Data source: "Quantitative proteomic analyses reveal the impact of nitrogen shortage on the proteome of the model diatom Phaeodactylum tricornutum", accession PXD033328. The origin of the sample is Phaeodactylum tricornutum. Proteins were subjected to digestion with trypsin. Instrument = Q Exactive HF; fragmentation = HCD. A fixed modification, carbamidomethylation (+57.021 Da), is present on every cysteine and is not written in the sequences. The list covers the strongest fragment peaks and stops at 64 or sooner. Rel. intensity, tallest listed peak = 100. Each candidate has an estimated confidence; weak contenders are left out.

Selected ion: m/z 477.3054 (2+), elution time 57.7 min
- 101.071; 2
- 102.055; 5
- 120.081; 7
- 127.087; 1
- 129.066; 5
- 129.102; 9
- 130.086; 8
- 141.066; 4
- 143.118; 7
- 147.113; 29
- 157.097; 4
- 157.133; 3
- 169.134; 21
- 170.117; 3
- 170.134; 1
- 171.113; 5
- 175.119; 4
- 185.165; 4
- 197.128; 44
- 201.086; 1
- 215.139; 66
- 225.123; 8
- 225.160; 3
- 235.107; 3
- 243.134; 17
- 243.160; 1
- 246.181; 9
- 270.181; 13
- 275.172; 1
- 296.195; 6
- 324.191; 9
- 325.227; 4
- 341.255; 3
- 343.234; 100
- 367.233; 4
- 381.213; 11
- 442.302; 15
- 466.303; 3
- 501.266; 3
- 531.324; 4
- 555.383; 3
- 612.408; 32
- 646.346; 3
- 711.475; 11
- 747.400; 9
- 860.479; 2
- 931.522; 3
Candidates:
#1 ELVGLVPVK	0.99
Modifications: none | Elemental formula: C45H80N10O12 | Calculated mass: 952.5957 Da | Mass error: +0.6 ppm | Matched intensity: 85% | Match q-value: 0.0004 | Species: Phaeodactylum tricornutum | Measured neutral mass: 952.596 Da
Assignments:
- a1, 102.06
- y1-H2O, 129.10
- y1-NH3, 130.09
- GL-CO internal, 143.12
- y1, 147.11
- VG internal, 157.10
- VP-CO internal, 169.13
- GL internal, 171.11
- VP internal, 197.13
- a2, 215.14
- b2-H2O, 225.12
- b2, 243.13
- y2, 246.18
- LVG internal, 270.18
- VPV internal, 296.20
- b3-H2O, 324.19
- y3, 343.23
- GLVP internal, 367.23
- b4-H2O, 381.21
- y4, 442.30
- y5, 555.38
- y6, 612.41
- y7, 711.48
Probably mixed in: AGIEEAITDLKDR (3+, m/z 477.59): b2 129.07, y1 175.12, y4 531.32, y6 747.40, y7 860.48, y8 931.52